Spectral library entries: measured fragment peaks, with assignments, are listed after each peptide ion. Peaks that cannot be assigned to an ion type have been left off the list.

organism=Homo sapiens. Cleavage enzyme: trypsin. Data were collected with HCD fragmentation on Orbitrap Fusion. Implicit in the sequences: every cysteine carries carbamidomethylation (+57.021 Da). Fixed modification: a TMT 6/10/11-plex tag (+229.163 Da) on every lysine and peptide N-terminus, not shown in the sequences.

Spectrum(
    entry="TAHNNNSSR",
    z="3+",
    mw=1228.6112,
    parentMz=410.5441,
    ions={158.092: (21, "y1-NH3+"), 175.119: (53, "y1+"), 230.170: (17, "intact tag"), 262.151: (16, "y2+"), 270.161: (31, "b3++"), 327.181: (13, "b4++"), 331.218: (25, "b1+"), 349.183: (11, "y3+"), 374.259: (24, "a2+"), 402.253: (100, "b2+"), 463.226: (28, "y4+"), 539.313: (18, "b3+"), 577.267: (28, "y5+"), 674.286: (14, "y6-NH3+")}
)
Certainty: near certain, 99%

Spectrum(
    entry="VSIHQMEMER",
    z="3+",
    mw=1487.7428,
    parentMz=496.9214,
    ions={158.092: (10, "y1-NH3+"), 175.119: (43, "y1+"), 230.170: (100, "intact tag"), 301.244: (10, "a1+"), 329.240: (25, "b1+"), 388.273: (7, "a2+"), 397.738: (9, "b5++"), 398.254: (9, "b2-H2O+"), 416.270: (90, "b2+"), 435.201: (18, "y3+"), 491.242: (6, "p-NH3+++"), 501.359: (35, "a3+"), 511.344: (12, "b3-H2O+"), 529.354: (73, "b3+"), 564.246: (18, "y4+"), 638.418: (9, "a4+"), 666.410: (18, "b4+"), 695.281: (35, "y5+"), 805.333: (7, "y6-H2O+"), 806.318: (20, "y6-NH3+"), 823.341: (25, "y6+")}
)
Certainty: near certain, 99%

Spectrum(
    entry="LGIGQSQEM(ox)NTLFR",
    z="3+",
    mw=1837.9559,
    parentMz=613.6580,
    ions={120.080: (30, "immonium F"), 158.092: (10, "y1-NH3+"), 175.118: (52, "y1+"), 186.087: (19, "int GQ"), 198.087: (13, "int QS-H2O"), 216.097: (19, "int QS"), 230.169: (46, "intact tag"), 305.159: (13, "y2-NH3+"), 315.258: (14, "a1+"), 322.187: (30, "y2+"), 343.253: (30, "b1+"), 400.274: (96, "b2+"), 435.269: (24, "y3+"), 485.366: (40, "a3+"), 513.359: (100, "b3+"), 518.306: (5, "y4-H2O+"), 536.320: (17, "y4+"), 570.380: (75, "b4+"), 633.328: (11, "y5-NH3+"), 650.361: (34, "y5+"), 670.444: (23, "a5+"), 698.438: (55, "b5+"), 733.396: (37, "y6-CH4SO+"), 757.473: (8, "a6+"), 767.456: (10, "b6-H2O+"), 785.477: (14, "b6+"), 797.387: (13, "y6+"), 862.440: (46, "y7-CH4SO+"), 926.437: (14, "y7+"), 1077.525: (13, "y9-CH4SO+")}
)
Certainty: near certain, 99%

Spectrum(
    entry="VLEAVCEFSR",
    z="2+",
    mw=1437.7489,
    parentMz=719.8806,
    ions={120.080: (67, "immonium F"), 133.042: (17, "immonium C(cam)"), 158.092: (14, "y1-NH3+"), 175.118: (47, "y1+"), 230.169: (100, "intact tag"), 235.107: (5, "int FS"), 243.133: (5, "int LE"), 245.123: (11, "y2-NH3+"), 262.151: (5, "y2+"), 290.078: (12, "int CE"), 301.243: (32, "a1+"), 314.169: (5, "int LEA"), 329.238: (35, "b1+"), 409.218: (17, "y3+"), 437.145: (7, "int CEF"), 442.322: (23, "b2+"), 571.363: (24, "b3+"), 642.399: (37, "b4+"), 698.292: (5, "y5+"), 741.469: (24, "b5+"), 797.360: (5, "y6+"), 868.394: (22, "y7+"), 901.496: (9, "b6+"), 997.440: (13, "y8+"), 1030.532: (14, "b7+"), 1110.517: (40, "y9+")}
)
Certainty: near certain, 99%